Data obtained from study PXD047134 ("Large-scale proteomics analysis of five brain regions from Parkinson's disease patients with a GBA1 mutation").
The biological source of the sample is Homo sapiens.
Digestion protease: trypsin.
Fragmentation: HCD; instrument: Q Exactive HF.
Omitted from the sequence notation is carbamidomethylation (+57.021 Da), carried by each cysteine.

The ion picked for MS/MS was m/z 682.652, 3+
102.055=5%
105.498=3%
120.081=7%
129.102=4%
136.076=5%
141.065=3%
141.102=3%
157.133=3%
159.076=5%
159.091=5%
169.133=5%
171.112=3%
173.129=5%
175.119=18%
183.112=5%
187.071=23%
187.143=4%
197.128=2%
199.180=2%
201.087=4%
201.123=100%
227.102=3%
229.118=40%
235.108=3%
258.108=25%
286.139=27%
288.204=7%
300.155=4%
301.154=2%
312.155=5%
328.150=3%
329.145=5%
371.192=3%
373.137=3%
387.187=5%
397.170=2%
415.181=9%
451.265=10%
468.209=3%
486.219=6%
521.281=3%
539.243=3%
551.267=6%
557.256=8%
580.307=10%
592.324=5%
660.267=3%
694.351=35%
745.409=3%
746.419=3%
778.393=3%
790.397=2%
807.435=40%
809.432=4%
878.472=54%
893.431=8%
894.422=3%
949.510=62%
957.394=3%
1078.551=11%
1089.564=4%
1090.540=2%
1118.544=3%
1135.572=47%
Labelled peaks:
- y1, 175.119
- y4, 521.281
- y5, 592.324
- y6, 778.393
- y7, 893.431
- y9, 1089.564
- b6, 660.267
- b9, 957.394
- a2, 171.112
- Imm-E, 102.055
- Imm-F, 120.081
- Imm-W, 159.091
Rank 1: TPCAETPAEPVDWAFAQR (fairly confident)
Molecular formula: C90H132N24O29S | Calculated monoisotopic mass: 2044.9313 Da | Backbone bonds with an ion: 7 of 17 | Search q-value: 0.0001 | Protein match: Kinesin-like protein KIF1A (KIF1A, Q12756) | Measured neutral mass: 2044.934 Da
Probable co-eluting peptide: DLGEAALNEYLR/2 at m/z 682.35, with b2 229.118, b3 286.139, y2 288.204, b4 415.181, y3 451.265, b5 486.219, b6 557.256, y4 580.307, y5 694.351, y6 807.435, y7 878.472, y8 949.510, y9 1078.551, y10 1135.572